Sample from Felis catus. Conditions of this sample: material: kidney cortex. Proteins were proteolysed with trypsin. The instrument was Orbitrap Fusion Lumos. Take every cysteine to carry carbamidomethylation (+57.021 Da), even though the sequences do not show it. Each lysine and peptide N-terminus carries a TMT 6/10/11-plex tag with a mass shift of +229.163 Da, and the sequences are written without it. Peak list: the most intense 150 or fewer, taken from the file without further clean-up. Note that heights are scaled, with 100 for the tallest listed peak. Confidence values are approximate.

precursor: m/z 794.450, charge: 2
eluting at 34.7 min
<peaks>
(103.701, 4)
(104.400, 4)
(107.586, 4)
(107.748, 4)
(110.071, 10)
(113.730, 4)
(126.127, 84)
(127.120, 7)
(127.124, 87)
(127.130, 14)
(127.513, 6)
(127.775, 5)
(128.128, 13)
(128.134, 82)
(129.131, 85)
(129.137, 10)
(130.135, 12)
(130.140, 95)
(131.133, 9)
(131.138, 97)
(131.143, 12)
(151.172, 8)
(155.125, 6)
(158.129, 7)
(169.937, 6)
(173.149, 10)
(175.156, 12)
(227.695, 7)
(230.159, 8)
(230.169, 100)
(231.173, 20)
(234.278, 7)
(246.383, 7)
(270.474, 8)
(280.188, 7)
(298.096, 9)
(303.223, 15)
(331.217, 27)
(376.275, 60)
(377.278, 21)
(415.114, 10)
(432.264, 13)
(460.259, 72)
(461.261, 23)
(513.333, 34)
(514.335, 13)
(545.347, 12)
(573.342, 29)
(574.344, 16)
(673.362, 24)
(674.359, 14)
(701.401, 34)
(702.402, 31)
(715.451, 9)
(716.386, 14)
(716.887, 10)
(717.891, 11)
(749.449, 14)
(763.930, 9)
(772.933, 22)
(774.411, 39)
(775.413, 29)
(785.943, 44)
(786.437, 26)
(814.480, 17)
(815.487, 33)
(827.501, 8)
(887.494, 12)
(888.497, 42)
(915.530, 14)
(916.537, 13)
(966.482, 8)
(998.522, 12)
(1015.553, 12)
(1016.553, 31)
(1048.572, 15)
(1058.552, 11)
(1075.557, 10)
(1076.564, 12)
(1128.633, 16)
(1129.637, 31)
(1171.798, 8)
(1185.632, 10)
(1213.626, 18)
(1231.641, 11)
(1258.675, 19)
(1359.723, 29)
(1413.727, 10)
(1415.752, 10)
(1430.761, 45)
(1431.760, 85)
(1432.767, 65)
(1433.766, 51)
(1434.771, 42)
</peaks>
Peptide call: TEIQLTCHK, firm, 99%
Modified residues: only the fixed ones; Chemical formula: C63[13C]8H120N16[15N]2O20S; Calculated monoisotopic mass: 1586.8856 Da; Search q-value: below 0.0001; From protein: Synaptophysin like 1 (SYPL1, A0ABI7XC66); Protein positions: 142-150
What each peak is: 230.169 (cleaved tag); 131.138 (reporter ion); 130.140 (reporter ion); 127.124 (reporter ion); 129.131 (reporter ion); 126.127 (reporter ion); 128.134 (reporter ion); 460.259 (b2); 376.275 (y1); 774.411 (y4); 701.401 (b4); 513.333 (y2); 702.402 (b4 isotope); 573.342 (b3); 775.413 (y4 isotope); 331.217 (b1); 673.362 (y3); 461.261 (b2 isotope); 377.278 (y1 isotope); 231.173 (cleaved tag isotope); 814.480 (b5); 574.344 (b3 isotope); 1128.633 (y7); 303.223 (a1); 674.359 (y3 isotope); 127.130 (reporter ion); 915.530 (b6); 916.537 (b6 isotope); 432.264 (a2); 514.335 (y2 isotope); 128.128 (reporter ion); 1076.564 (b7 isotope); 131.143 (reporter ion); 1015.553 (y6); 887.494 (y5); 130.135 (reporter ion); 545.347 (a3); 998.522 (y6-NH3); 1075.557 (b7); 110.071 (immonium H); 129.137 (reporter ion); 298.096 (internal CH); 131.133 (reporter ion); 127.120 (reporter ion)